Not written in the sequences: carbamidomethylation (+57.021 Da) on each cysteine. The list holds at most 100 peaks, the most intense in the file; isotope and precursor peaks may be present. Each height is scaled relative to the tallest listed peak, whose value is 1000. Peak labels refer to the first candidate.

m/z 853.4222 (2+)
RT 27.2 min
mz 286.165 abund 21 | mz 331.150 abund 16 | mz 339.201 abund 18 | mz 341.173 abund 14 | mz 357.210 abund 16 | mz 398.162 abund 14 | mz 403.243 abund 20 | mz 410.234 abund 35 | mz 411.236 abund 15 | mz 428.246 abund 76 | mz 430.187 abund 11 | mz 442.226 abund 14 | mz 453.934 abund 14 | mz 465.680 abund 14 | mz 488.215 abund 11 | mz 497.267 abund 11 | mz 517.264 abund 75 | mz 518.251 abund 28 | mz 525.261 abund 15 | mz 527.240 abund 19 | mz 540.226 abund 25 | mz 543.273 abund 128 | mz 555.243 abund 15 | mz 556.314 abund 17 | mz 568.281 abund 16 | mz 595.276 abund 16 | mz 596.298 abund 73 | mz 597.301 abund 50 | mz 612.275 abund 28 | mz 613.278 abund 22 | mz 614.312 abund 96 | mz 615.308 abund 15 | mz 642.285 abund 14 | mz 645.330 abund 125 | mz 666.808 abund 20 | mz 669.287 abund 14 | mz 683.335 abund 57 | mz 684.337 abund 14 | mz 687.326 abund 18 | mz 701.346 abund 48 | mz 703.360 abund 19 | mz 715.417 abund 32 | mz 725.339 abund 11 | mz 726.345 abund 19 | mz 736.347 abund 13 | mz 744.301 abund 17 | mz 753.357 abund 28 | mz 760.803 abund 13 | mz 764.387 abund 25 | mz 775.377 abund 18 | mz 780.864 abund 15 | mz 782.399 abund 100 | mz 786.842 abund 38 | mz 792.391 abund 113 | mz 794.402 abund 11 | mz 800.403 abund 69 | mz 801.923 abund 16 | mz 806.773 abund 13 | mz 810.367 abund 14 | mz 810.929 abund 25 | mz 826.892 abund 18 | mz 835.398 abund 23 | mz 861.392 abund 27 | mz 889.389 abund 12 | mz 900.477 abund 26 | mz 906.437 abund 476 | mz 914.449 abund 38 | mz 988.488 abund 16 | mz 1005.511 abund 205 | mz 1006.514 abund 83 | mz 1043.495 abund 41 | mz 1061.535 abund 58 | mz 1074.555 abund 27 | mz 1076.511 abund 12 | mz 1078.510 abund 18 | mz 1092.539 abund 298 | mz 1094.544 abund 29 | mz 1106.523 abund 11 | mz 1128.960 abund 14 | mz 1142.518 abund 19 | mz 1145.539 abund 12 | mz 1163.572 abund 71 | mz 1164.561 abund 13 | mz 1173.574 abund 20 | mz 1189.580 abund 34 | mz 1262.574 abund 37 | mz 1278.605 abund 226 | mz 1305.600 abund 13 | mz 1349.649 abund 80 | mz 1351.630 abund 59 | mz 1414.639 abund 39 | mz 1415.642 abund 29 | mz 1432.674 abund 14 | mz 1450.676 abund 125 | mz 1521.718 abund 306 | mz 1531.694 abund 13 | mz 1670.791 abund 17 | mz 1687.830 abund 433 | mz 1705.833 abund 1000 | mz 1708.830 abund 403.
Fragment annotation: 339.201 b4-18, 357.210 b4, 410.234 b5-18, 411.236 b5-18+i, 428.246 b5, 517.264 y4, 525.261 b6-18, 543.273 b6, 596.298 b7-18, 597.301 b7-18+i, 614.312 b7, 645.330 y5, 666.808 y12-17^2, 683.335 b8-18, 684.337 b8-18+i, 701.346 b8, 775.377 y6-17, 782.399 b9-18, 792.391 y6, 800.403 b9, 906.437 y7, 914.449 b10, 988.488 y8-17, 1005.511 y8, 1006.514 y8+i, 1043.495 b11-18, 1061.535 b11, 1092.539 y9, 1163.572 y10, 1189.580 b12, 1278.605 y11, 1349.649 y12, 1432.674 y13-18, 1450.676 y13, 1521.718 y14, 1705.833 p
Hits:
- AIATADASVNFQDNIR	99%
Modified residues: none
Chemical formula: C72H116N22O26
Theoretical neutral mass: 1704.8431 Da
Precursor error: -7.8 ppm
Share of listed intensity explained: 67%
Bond coverage: 11 of 15
Taxon: Periconia digitata
Neutral mass: 1704.830 Da
Residues whose order the peaks leave open: A1-I2, D13-R16

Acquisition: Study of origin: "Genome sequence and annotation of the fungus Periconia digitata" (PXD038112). The sample was obtained from Periconia digitata. Experimental condition: strain: Y3 (CNCM I-4278); material: mycelium. Enzymatic digestion was performed using trypsin. Note that the instrument was timsTOF Pro.